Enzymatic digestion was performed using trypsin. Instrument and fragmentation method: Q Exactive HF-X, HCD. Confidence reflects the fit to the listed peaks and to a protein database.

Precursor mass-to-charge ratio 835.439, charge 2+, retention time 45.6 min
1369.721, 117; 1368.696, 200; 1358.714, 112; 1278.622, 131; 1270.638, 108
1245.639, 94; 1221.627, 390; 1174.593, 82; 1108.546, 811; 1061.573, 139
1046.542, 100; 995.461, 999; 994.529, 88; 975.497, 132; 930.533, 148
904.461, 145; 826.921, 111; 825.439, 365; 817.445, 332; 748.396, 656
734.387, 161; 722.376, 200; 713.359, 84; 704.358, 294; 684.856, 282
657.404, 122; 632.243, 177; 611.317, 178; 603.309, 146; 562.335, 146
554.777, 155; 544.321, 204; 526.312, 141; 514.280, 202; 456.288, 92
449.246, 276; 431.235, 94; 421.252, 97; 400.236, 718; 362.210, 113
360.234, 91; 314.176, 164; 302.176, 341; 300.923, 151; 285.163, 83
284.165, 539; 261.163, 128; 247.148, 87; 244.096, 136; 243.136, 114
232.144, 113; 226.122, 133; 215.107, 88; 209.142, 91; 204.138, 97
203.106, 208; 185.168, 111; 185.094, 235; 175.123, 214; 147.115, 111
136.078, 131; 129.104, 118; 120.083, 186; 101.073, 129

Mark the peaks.
m/z 175.123: y1
m/z 232.144: y2
m/z 400.236: y4
m/z 514.280: y5
m/z 748.396: y7
m/z 995.461: y9
m/z 1108.546: y10
m/z 554.777: y10^2
m/z 1221.627: y11
m/z 611.317: y11^2
m/z 1368.696: y12
m/z 684.856: y12^2
m/z 734.387: y13^2
m/z 203.106: b2
m/z 302.176: b3
m/z 449.246: b4
m/z 562.335: b5
m/z 1270.638: b11
m/z 185.094: b2-H2O
m/z 284.165: b3-H2O
m/z 431.235: b4-H2O
m/z 544.321: b5-H2O
m/z 657.404: b6-H2O
m/z 817.445: b7-H2O
m/z 421.252: a4
m/z 826.921: p-NH3^2
m/z 226.122: internal-PAG
m/z 247.148: internal-VF
m/z 261.163: internal-FL
m/z 360.234: internal-VFL
m/z 120.083: F immonium

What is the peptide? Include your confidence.
1. TTVFLLC[+57.0215]SPHNPAGR	99%
Further peaks fit a co-eluting peptide: GGEFGC[+57.0215]MIITHYQR [z=2] - b3 244.096, y4 603.309, y5 704.358, y7 930.533, y8 1061.573, y10 1278.622